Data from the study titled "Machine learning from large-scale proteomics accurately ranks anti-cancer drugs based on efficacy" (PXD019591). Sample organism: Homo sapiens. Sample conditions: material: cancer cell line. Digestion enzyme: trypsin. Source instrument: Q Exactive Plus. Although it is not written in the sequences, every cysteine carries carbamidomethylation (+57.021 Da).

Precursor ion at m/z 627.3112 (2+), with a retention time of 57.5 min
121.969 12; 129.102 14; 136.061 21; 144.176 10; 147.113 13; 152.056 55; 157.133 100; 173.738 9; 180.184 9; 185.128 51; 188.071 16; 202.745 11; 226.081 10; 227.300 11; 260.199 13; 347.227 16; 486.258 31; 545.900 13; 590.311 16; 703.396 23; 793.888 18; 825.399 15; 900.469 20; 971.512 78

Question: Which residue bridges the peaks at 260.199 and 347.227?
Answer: The spacing comes out at 87.028. That corresponds to serine (S), residue mass 87.032.

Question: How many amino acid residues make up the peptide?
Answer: It contains 11 residues.

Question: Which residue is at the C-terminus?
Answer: Lysine [K].

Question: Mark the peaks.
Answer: 147.113 [y1 +K], 260.199 [y2 +L], 347.227 [y3 +S], 590.311 [y5 +QD], 703.396 [y6 +L], 185.128 [b2 +AL], 129.102 [y1-H2O], 900.469 [y8-H3PO4], 971.512 [y9-H3PO4], 486.258 [y9-H3PO4++], 157.133 [a2]

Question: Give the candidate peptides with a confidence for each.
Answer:
1) ALAS(ph)QLQDSLK 99%

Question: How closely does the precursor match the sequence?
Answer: m/z (calc) = 627.3105; error = +1.1 ppm.

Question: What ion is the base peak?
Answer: Peak m/z 157.133 -> a2: the first 2 residues (AL), charge 1+, minus CO.

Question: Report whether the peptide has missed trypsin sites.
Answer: It has none.